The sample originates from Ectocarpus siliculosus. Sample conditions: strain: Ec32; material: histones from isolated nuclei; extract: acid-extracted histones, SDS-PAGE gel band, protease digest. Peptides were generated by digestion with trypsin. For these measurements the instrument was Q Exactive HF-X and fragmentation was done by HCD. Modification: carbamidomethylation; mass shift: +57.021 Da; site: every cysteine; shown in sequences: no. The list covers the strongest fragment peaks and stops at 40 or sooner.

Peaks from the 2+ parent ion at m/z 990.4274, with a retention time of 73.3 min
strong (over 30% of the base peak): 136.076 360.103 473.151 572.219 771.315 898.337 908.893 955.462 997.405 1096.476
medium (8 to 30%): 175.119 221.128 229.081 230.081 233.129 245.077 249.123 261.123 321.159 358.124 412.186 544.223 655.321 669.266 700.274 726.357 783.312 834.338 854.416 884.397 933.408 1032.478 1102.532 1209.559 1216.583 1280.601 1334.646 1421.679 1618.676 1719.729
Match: YPTGDDDNFTQAGEFFR
Conf.: 0.99
Other possibilities: none close
Molecular formula: C88H118N22O31
Theoretical neutral mass: 1978.8333 Da
Mass error: +3.5 ppm
Matched intensity: 25%
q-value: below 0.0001
Source protein: Catalase (CAT, D7G1K9)
Residues: 431-447
Taxon: Ectocarpus siliculosus
Explained peaks:
136.076,imm Y
175.119,y1
233.129,a2
261.123,b2
655.321,y5
726.357,y6
854.416,y7
908.893,y16 2+
955.462,y8
1102.532,y9
1216.583,y10
1618.676,y14
1719.729,y15